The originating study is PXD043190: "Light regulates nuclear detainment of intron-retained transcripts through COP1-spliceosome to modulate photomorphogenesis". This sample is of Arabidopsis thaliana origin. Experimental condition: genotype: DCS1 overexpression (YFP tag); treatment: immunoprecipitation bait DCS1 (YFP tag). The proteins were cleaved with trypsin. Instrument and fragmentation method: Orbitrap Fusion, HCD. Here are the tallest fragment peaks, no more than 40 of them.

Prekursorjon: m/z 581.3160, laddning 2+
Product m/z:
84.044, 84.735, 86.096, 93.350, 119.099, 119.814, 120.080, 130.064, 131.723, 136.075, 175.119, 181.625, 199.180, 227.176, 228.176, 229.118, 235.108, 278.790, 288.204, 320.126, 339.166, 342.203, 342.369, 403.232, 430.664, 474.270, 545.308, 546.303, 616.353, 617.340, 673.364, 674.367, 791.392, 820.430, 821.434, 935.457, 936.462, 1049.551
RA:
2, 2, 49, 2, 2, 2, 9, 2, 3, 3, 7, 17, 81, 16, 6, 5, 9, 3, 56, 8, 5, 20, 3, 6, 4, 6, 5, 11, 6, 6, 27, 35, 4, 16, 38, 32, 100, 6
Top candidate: LIDFGAAADLR
P(correct): 0.99
Alternatives: nothing close
Backbone bonds with an ion: 9 of 10 | Order not shown by the fragments: none
Peaks accounted for: 86.096 -> imm L/I; 120.080 -> imm F; 175.119 -> y1; 199.180 -> a2; 227.176 -> b2; 229.118 -> internal-ID; 288.204 -> y2; 320.126 -> internal-DFG; 342.203 -> b3; 403.232 -> y3; 474.270 -> y4; 545.308 -> y5; 616.353 -> y6; 617.340 -> b6; 673.364 -> y7; 820.430 -> y8; 935.457 -> y9